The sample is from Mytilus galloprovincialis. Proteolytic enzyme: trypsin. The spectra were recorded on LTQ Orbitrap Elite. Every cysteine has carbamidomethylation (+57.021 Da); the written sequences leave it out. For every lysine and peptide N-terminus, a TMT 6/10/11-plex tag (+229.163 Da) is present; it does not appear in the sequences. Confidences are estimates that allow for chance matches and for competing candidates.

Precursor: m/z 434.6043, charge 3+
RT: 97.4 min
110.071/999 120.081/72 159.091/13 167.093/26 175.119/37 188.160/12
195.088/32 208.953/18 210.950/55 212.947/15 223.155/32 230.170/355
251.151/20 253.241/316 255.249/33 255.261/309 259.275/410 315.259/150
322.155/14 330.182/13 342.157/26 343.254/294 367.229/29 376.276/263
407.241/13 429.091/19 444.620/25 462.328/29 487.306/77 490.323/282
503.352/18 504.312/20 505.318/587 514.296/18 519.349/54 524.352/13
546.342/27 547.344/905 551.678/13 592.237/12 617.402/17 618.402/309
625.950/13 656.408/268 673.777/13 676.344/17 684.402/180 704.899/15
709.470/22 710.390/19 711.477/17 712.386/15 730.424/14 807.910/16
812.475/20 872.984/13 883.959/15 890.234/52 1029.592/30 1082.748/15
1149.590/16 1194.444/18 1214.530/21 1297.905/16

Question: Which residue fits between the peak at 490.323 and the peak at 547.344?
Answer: Observed 57.021, residue mass 57.021, matched to glycine (G).

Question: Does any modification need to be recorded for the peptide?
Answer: No modification to report.

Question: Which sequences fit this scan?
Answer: LFGHIEK
Est. probability: 99%

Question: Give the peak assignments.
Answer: imm H 110.071, imm F 120.081, GH-CO internal 167.093, GH internal 195.088, HI-CO internal 223.155, intact tag 230.170, HI internal 251.151, a1 315.259, FGH internal 342.157, b1 343.254, y1 376.276, a2 462.328, y2-H2O 487.306, b2 490.323, y2 505.318, a3 519.349, b3 547.344, y3 618.402, a4 656.408, b4 684.402, y5 812.475

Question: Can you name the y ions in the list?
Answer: y1, y2, y3 and y5.

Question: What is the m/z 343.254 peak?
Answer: At m/z 343.254 the ion is b1, which denotes the first residue (L), charge 1+.

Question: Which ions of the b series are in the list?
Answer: b1, b2, b3 and b4.